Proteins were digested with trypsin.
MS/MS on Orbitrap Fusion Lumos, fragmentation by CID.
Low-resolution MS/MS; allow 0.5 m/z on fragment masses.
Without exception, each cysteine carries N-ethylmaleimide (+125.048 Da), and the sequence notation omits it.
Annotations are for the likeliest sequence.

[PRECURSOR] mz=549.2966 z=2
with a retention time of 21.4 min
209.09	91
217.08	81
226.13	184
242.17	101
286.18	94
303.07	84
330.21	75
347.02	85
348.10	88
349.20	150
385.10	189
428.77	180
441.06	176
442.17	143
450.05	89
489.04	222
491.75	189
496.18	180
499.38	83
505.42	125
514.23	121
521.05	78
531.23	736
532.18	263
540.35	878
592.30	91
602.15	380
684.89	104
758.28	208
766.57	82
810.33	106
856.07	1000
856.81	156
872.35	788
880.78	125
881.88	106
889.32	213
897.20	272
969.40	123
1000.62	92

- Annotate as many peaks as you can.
  303.07: y2+ +QR | 489.04: y3+ +W | 602.15: y4+ +L | 758.28: y6+ +GV | 872.35: y7+ +N | 1000.62: y8+ +Q | 226.13: b2+ +PQ | 496.18: b5+ +NGV | 209.09: b2-NH3+ | 592.30: b6-NH3+ | 540.35: prec-H2O++

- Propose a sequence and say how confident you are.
  PQNGVLWQR
How sure: 99%